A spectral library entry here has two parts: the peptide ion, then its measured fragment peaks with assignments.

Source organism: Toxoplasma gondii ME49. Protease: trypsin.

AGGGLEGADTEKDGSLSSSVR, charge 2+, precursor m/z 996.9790
175.119(343) [y1] / 356.193(212) [b5] / 448.253(235) [y4] / 485.235(356) [b6] / 535.285(213) [y5] / 627.927(230) /
687.657(215) / 699.693(247) / 705.231(353) / 738.023(436) / 746.358(245) / 746.602(241) /
754.864(1000) [y15^2] / 770.181(226) / 790.786(328) / 792.421(404) [y8] / 800.735(249) / 802.113(279) /
807.459(240) / 819.399(277) / 832.798(228) / 834.915(229) / 835.672(216) / 836.132(252) /
836.187(250) / 840.047(306) / 841.547(249) / 845.891(212) / 846.552(217) / 853.875(270) /
855.757(262) / 858.055(289) / 865.034(315) / 869.493(214) / 871.810(281) / 872.743(219) /
874.731(437) / 885.160(249) / 893.059(232) / 893.483(310) / 895.731(273) / 907.448(451) [y9] /
918.349(275) / 918.449(264) / 920.280(220) / 923.699(215) / 926.599(254) / 928.149(254) /
938.988(260) / 979.674(341) / 982.968(211) / 987.969(764) [p-H2O^2] / 989.473(343) / 1026.809(265) /
1035.546(328) [y10] / 1093.472(363) / 1115.490(251) / 1148.234(215) / 1197.021(238) / 1265.632(332) [y12] /
1364.466(234) / 1380.660(253) [y13] / 1508.731(413) [y15] / 1618.590(307)
Match confidence: 0.99

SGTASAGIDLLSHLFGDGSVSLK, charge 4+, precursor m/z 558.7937
145.061(67) [b2] / 147.113(164) [y1] / 159.076(74) [GT internal] / 171.113(108) [GI internal] / 175.086(103) / 201.123(311) [LS internal] /
225.098(190) [SH internal] / 229.118(192) [ID internal] / 246.109(64) [b3] / 251.150(53) [HL internal] / 266.621(53) / 286.139(63) [GID internal] /
287.135(67) [ASAG internal] / 299.135(86) [b4-H2O] / 306.161(103) / 314.159(105) / 320.172(92) [LSH-H2O internal] / 334.155(183) /
338.182(192) [LSH internal] / 347.229(217) [y3] / 357.177(76) [AGID internal] / 368.156(69) / 386.166(56) [b5-H2O] / 392.239(190) /
404.177(72) [b5] / 423.271(81) / 425.177(53) / 439.193(76) / 457.204(88) [b6-H2O] / 470.199(53) /
475.215(96) [b6] / 478.204(71) / 485.279(62) / 496.215(216) / 514.225(466) [b7-H2O] / 532.236(245) [b7] /
564.349(87) / 566.292(103) / 580.308(269) [y11^2] / 590.350(182) [y6] / 597.302(73) / 598.334(59) /
617.324(57) / 623.824(540) [y12^2] / 627.310(121) [b8-H2O] / 651.381(59) / 671.361(122) [y13-H2O^2] / 679.377(180) /
680.366(646) [y13^2] / 705.380(92) [y7] / 727.902(84) [y14-H2O^2] / 736.909(396) [y14^2] / 742.337(136) [b9-H2O] / 760.346(193) [b9] /
762.398(508) [y8] / 770.384(58) / 783.472(433) / 785.418(152) [y15-H2O^2] / 794.423(1000) [y15^2] / 828.430(54) /
879.475(148) [y17^2] / 909.467(452) [y9] / 958.515(67) [y19^2] / 1022.551(246) [y10]
Match confidence: 0.99

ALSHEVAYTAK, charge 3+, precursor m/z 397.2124
147.113(124) [y1] / 157.134(451) [a2] / 158.092(34) / 175.119(84) / 182.154(182) / 183.113(44) /
185.129(114) [b2] / 197.103(35) [SH-CO internal] / 197.129(66) / 201.123(34) [y2-NH3] / 210.149(95) / 215.139(25) /
218.150(79) [y2] / 225.098(317) [SH internal] / 229.118(25) [EV internal] / 233.132(48) / 246.156(474) / 261.127(47) /
305.171(51) / 319.198(72) [y3] / 336.150(25) / 340.691(24) / 354.141(97) [SHE internal] / 361.183(75) /
365.216(80) / 374.210(37) / 378.186(27) / 380.211(40) / 388.212(122) / 388.697(107) /
390.861(27) / 390.906(27) / 391.206(69) [y7^2] / 420.220(49) / 432.221(51) / 448.252(52) /
453.209(32) [SHEV internal] / 459.737(253) [y8^2] / 482.261(67) [y4] / 494.248(65) [y9-H2O^2] / 503.254(1000) [y9^2] / 524.247(31) /
526.253(30) / 533.305(81) / 538.263(64) [b5] / 547.288(122) / 548.291(315) / 549.245(30) /
550.248(51) / 550.790(87) [y10-H2O^2] / 551.247(133) / 553.299(121) [y5] / 559.760(27) / 559.796(261) [y10^2] /
562.340(31) / 566.293(48) / 617.345(51) / 619.320(26) [b6-H2O] / 637.331(68) [b6] / 652.367(181) [y6] /
687.310(24) / 708.368(52) [b7] / 763.399(33) [y7-H2O] / 781.410(305) [y7]
Match confidence: 0.99